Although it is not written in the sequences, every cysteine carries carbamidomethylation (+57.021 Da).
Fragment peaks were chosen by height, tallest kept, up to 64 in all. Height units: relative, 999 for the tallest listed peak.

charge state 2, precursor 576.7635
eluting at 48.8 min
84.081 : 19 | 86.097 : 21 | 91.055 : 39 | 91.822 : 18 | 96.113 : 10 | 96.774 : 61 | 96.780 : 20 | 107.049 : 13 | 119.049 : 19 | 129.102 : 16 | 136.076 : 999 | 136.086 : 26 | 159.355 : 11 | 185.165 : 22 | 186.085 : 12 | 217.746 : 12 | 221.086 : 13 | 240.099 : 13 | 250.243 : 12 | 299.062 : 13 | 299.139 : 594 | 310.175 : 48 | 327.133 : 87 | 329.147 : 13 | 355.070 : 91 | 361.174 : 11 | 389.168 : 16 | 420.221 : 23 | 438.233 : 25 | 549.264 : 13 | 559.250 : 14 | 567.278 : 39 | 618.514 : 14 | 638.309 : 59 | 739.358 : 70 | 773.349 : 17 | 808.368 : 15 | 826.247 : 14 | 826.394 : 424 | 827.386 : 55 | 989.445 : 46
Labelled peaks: 310.18 (y2 +YK), 438.23 (y3 +Q), 567.28 (y4 +E), 638.31 (y5 +A), 739.36 (y6 +T), 826.39 (y7 +S), 989.45 (y8 +Y), 327.13 (b2 +YY), 129.10 (y1-H2O), 420.22 (y3-H2O), 549.26 (y4-H2O), 361.17 (y6-H2O^2), 808.37 (y7-H2O), 299.14 (a2), 329.15 (internal AEQ), 84.08 (imm K-NH3), 136.08 (imm Y)
First choice: YYSTAEQYK 0.99
PTMs: none; Formula: C53H73N11O18; Monoisotopic mass: 1151.5135 Da; Explained intensity: 82%; Bonds covered: 7 of 8; Source protein: LPS-assembly protein LptD (lptD, Q8XA13); Neutral mass: 1151.512 Da

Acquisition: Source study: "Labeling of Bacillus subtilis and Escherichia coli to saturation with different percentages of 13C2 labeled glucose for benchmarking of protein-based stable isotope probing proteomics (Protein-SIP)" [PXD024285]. Species listed for the study: Escherichia coli and Bacillus subtilis subsp. subtilis 6051-HGW. The protease here was trypsin. Setup: Q Exactive Plus, HCD.